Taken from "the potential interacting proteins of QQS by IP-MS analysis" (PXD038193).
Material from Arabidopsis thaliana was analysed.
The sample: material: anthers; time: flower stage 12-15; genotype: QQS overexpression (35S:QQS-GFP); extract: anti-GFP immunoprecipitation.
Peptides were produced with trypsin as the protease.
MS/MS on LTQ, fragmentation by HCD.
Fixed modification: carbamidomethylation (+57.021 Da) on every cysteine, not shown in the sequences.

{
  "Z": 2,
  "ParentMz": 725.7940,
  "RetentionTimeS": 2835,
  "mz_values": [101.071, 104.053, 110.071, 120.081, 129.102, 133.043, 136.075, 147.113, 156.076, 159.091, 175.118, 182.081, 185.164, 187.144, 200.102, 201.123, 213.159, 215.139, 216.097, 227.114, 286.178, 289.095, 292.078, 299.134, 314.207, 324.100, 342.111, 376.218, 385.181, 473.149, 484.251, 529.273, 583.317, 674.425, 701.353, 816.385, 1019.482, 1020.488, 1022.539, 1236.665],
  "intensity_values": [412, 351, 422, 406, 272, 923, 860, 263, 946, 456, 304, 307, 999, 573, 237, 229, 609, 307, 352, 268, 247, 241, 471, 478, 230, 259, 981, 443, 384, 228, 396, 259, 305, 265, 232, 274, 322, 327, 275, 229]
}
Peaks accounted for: 101.071 -> immonium Q; 104.053 -> immonium M; 120.081 -> immonium F; 133.043 -> immonium C(cam); 136.075 -> immonium Y; 182.081 -> y1; 324.100 -> y2-H2O; 342.111 -> y2; 473.149 -> y3
Shortlist:
- TFCQELAQMCY 0.55
Precursor neutral mass: 1449.573 Da